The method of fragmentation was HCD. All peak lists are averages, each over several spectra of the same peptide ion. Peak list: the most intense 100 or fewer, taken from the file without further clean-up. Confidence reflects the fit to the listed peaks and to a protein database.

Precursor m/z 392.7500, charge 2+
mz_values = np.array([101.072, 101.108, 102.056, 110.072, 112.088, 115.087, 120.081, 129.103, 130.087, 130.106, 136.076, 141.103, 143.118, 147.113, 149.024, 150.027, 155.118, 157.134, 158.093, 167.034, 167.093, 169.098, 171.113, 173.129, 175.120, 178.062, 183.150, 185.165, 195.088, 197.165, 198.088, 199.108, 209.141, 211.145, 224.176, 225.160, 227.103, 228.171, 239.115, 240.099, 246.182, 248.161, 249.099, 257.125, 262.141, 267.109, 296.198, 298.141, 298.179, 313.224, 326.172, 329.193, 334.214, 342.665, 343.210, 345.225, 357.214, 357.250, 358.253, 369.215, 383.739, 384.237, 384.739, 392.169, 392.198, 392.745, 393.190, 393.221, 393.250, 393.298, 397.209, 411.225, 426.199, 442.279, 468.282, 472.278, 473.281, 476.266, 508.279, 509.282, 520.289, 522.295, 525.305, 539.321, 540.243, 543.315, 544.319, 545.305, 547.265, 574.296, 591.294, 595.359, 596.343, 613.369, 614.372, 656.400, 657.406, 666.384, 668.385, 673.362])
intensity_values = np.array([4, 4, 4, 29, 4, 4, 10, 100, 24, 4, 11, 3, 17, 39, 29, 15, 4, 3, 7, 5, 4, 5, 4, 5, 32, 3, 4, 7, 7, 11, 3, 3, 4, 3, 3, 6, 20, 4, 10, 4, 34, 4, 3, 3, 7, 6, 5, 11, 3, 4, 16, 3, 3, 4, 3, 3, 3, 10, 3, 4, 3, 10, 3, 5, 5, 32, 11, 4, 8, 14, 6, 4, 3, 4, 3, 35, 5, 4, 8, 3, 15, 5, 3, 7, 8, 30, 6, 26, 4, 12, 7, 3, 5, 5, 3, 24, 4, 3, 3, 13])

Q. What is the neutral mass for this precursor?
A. Neutral mass = 2 × (m/z − 1.00728) = 783.485 Da.

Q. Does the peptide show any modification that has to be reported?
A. Nope.

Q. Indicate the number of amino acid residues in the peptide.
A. The peptide has 7 residues.

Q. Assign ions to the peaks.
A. 147.113 y1, 246.182 y2, 472.278 y4, 543.315 y5, 656.400 y6, 313.224 b3, 539.321 b5, 129.103 y1-H2O, 130.087 y1-NH3, 228.171 y2-H2O, 357.214 y3-H2O, 525.305 y5-H2O, 224.176 b2-H2O, 225.160 b2-NH3, 296.198 b3-NH3, 522.295 b5-NH3, 101.108 a1, 384.237 parent-NH3²⁺, 392.745 parent²⁺, 298.141 int(APE), 326.172 int(PEV), 397.209 int(APEV), 411.225 int(LAPE), 102.056 immonium E, 130.106 y1-H2O iso1, 384.739 parent-NH3²⁺ iso1, 393.250 parent²⁺ iso1, 473.281 y4 iso1, 544.319 y5 iso1, 657.406 y6 iso1

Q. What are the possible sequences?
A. KLAPEVK [98%]

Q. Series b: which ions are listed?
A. b3 and b5.

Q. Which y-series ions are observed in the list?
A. y1, y2, y4, y5 and y6.

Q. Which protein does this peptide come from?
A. Dihydromonapterin reductase (folM, P0AFS3), residues 169 to 175.

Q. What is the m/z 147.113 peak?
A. m/z 147.113 is assigned as y1, that is, the last residue (K), charge 1+.